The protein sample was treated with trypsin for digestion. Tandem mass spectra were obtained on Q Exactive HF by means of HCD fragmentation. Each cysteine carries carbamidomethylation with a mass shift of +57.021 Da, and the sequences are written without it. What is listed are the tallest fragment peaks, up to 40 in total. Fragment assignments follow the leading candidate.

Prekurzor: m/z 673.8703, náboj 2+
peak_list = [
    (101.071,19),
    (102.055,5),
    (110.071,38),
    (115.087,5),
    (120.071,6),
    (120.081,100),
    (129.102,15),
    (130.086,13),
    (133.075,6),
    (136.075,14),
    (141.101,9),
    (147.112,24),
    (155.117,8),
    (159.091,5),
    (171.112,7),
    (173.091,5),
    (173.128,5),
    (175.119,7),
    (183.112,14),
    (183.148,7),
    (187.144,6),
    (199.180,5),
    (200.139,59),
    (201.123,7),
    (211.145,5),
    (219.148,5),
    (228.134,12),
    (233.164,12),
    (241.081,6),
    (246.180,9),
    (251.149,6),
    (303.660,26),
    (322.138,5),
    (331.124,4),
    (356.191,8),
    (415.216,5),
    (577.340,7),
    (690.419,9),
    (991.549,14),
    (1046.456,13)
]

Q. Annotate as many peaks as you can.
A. 147.112 y1 +K, 246.180 y2 +V, 577.340 y5 +MTV, 690.419 y6 +L, 991.549 y9 +SDV, 228.134 b2 +NL, 356.191 b3 +Q, 129.102 y1-18, 130.086 y1-17, 200.139 a2, 331.124 internal-QSD, 415.216 internal-SDVL, 101.071 imm(Q)

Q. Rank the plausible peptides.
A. NLQSDVLMTVVK
Confidence: 0.99

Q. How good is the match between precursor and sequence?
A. Since the calculated m/z is 673.8710, the error works out to -1.1 ppm.

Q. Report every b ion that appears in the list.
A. b2 and b3.